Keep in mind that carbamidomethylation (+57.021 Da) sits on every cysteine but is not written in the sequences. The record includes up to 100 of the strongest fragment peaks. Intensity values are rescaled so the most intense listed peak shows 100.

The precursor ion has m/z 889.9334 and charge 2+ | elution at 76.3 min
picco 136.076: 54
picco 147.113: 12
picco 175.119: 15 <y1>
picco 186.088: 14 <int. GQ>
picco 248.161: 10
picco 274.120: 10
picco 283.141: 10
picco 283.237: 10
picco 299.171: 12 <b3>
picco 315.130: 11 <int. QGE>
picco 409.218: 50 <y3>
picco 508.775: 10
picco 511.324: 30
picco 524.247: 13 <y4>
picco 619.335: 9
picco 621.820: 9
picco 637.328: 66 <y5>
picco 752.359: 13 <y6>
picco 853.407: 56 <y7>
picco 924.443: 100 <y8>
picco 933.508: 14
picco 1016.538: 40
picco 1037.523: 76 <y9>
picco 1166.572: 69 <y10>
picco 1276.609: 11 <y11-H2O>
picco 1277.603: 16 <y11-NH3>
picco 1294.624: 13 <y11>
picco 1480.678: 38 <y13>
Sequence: LGQGEQELATDLDFSR, 99%
Molecular formula: C75H119N21O29
Calculated mass: 1777.8483 Da
Error: +2.2 ppm
Intensity explained: 72%
Bonds covered: 11 of 15
Organism: Cajanus cajan

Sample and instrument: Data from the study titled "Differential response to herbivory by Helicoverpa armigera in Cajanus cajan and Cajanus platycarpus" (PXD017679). The sample was taken from Cajanus cajan. Conditions of this sample: material: leaf. The proteins were cleaved with trypsin. The spectra were recorded on Q Exactive HF.